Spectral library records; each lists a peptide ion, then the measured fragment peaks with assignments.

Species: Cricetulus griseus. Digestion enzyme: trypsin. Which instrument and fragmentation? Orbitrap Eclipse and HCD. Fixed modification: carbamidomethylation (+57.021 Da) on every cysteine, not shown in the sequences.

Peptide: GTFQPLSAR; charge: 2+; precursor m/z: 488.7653
101.071 (3) "immonium Q"
120.081 (48) "immonium F"
129.102 (52)
131.082 (5) "a2"
136.076 (6)
157.097 (18)
157.134 (19)
159.077 (6) "b2"
159.092 (3)
165.103 (9)
170.093 (5)
173.129 (8)
175.119 (13) "y1"
185.129 (10)
201.124 (5)
207.113 (6)
217.134 (3)
218.096 (5)
228.135 (11)
240.135 (5)
246.091 (7)
272.170 (7) "y5++"
276.135 (20)
288.135 (13) "b3-H2O"
299.172 (11)
303.178 (5)
303.215 (16)
323.172 (5)
327.191 (7) "y6-H2O++"
333.189 (5) "y3"
363.202 (4)
414.715 (15)
416.195 (4) "b4-H2O"
418.206 (3)
446.273 (4) "y4"
474.304 (4)
504.748 (3)
513.316 (7)
531.290 (6)
543.326 (100) "y5"
561.769 (11)
589.332 (9)
618.312 (3)
642.359 (5)
647.319 (3)
653.830 (8)
654.355 (6) "y6-NH3"
660.333 (5)
662.333 (4)
671.385 (14) "y6"
676.328 (4)
718.375 (11)
731.369 (13) "b7"
743.406 (13)
775.398 (5)
777.375 (18)
778.378 (20)
791.373 (4)
817.443 (4)
818.451 (9) "y7"
828.422 (3)
830.437 (10)
876.444 (9)
877.446 (12)
Confidence in the match: 0.99